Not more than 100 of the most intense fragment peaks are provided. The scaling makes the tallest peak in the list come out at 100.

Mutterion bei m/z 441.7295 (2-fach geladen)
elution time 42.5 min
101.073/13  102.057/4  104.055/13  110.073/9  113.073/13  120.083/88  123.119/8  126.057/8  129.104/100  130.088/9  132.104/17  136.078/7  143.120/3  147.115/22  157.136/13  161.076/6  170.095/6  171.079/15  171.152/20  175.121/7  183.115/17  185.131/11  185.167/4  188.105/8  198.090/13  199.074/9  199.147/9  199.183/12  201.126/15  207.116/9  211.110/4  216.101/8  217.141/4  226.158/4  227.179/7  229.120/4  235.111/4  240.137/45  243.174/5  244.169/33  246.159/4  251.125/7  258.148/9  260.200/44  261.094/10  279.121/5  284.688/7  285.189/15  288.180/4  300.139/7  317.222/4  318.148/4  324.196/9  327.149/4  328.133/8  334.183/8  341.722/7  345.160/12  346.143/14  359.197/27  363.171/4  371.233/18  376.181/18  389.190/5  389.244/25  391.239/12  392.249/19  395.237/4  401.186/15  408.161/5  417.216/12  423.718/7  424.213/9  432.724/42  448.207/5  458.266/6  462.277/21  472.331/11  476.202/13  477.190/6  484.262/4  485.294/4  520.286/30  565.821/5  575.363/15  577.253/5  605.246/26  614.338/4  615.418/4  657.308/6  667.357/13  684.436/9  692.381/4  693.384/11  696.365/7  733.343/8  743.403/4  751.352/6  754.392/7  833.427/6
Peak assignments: 132.10 [y1 +I], 260.20 [y2 +K], 389.24 [y3 +E], 520.29 [y4 +M], 667.36 [y5 +F], 334.18 [y5^2], 754.39 [y6 +S], 216.10 [b2 +QS], 363.17 [b3 +F], 751.35 [b6 +MEK], 376.18 [b6^2], 243.17 [y2-NH3], 371.23 [y3-H2O], 198.09 [b2-H2O], 199.07 [b2-NH3], 345.16 [b3-H2O], 346.14 [b3-NH3], 476.20 [b4-H2O], 477.19 [b4-NH3], 605.25 [b5-H2O], 733.34 [b6-H2O], 101.07 [a1], 188.11 [a2], 432.72 [parent-H2O^2], 389.19 [internal MEK], 408.16 [internal FME], 102.06 [imm. E], 104.06 [imm. M], 120.08 [imm. F]
Candidate peptides:
1) QSFMEKI (secure)
Modified residues: none; Chemical formula: C39H63N9O12S; Calculated mass: 881.4317 Da; Precursor error: +14.4 ppm; Share of listed intensity explained: 39%; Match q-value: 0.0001; From protein: Thioesterase (CKN69_10420, A0A2R8A0F6); Location: 114-120; Species: Carnobacterium divergens; Order taken from the database: none

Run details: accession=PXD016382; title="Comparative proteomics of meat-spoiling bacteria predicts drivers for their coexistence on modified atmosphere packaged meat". Conditions of this sample: material: bacterial cells; medium: meat simulation medium; time: exponential growth phase. Proteins were digested with trypsin. MS instrument: Q Exactive HF-X | fragmentation: HCD.